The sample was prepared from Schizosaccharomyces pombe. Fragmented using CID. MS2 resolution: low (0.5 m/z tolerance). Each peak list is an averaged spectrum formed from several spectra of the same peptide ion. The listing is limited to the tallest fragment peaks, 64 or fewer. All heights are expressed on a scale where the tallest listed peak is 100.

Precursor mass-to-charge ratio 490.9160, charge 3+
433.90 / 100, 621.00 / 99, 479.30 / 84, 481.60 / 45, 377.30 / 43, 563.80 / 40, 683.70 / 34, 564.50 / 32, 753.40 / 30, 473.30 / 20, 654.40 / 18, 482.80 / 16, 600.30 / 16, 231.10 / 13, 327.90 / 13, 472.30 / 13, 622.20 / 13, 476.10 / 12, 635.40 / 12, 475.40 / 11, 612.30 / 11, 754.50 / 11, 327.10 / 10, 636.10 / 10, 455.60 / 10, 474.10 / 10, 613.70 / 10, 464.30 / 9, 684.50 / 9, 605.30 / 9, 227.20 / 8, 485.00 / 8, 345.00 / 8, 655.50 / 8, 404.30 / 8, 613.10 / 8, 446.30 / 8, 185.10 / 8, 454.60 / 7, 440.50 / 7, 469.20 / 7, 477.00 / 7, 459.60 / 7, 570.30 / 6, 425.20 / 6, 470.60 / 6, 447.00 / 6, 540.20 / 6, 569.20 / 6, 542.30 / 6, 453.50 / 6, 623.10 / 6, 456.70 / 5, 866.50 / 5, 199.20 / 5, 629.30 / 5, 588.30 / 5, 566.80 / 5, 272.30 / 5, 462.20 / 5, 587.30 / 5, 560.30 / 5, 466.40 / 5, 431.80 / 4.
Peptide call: DDNFILVNDHLR
Match confidence: high, 99%
PTMs: none; Elemental formula: C64H99N19O21; Source protein: Alpha-mannosidase (ams1, Q9UT61); Order not shown by the fragments: F4-I5, H10-R12
Labelled peaks: b2 231.10, b3-H2O 327.10, b3 345.00, y6^2 377.30, y3 425.20, y7^2 433.90, a4 464.30, b8^2 466.40, precursor-H2O^3 485.00, y4 540.20, y9^2 563.80, b5-H2O 587.30, b5-NH3 588.30, b5 605.30, y10^2 621.00, y5 654.40, y5 isotope 655.50, y6 753.40, y6 isotope 754.50, y7 866.50